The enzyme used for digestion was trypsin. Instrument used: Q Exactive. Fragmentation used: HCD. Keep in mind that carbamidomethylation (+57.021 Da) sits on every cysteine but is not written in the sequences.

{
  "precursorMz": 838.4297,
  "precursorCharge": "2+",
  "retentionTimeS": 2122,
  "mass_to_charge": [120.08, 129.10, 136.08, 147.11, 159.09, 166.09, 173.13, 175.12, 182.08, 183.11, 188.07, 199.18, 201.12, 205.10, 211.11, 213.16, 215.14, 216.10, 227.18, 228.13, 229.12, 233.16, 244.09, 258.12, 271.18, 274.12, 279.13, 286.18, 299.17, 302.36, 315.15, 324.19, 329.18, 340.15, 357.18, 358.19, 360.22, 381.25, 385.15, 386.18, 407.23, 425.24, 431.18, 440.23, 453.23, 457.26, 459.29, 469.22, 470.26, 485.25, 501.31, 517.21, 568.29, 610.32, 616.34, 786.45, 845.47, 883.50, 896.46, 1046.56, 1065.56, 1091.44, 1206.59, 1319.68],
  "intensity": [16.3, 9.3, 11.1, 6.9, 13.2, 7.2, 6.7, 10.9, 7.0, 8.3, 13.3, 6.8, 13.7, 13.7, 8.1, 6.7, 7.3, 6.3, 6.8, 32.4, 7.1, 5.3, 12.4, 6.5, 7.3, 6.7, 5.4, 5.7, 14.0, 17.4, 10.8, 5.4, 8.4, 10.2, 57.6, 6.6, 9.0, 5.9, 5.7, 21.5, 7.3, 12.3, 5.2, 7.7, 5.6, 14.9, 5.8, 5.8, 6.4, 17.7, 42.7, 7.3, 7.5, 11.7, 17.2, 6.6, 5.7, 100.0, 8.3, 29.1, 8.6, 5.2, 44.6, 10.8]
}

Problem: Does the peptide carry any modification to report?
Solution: Yes. Modification(s): deamidation on N10.

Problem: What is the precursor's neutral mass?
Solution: 1674.845 Da, obtained as 2 × (m/z − 1.00728).

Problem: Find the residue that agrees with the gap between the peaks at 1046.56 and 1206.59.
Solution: A residue mass of 160.03, that of cysteine (C) with carbamidomethylation, matches the observed gap of 160.03.

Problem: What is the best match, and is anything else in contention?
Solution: LNEICYPGLN[Deamidated]NVIR
Posterior probability: 95%

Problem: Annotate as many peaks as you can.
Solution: 136.08 immonium Y; 175.12 y(1); 201.12 LN[Deamidated]-CO internal; 211.11 b(2)-NH3; 213.16 VI internal; 216.10 NE-CO internal; 228.13 b(2); 229.12 LN[Deamidated] internal; 244.09 NE internal; 271.18 y(2)-NH3; 274.12 IC internal; 329.18 a(3); 340.15 b(3)-NH3; 357.18 b(3); 453.23 b(4)-NH3; 470.26 b(4); 501.31 y(4); 517.21 NEIC internal; 616.34 y(5); 786.45 y(7); 883.50 y(8); 1046.56 y(9); 1206.59 y(10); 1319.68 y(11)

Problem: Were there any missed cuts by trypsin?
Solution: No.

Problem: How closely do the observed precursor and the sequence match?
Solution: Against the calculated m/z of 838.4272, the error is +2.9 ppm.

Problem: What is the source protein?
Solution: OmpA family protein (JBJ86_09025, A0AAN5T580), residues 140 to 153 (not unique: other genes encoding it, 1).

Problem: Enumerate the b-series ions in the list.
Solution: b2, b3 and b4.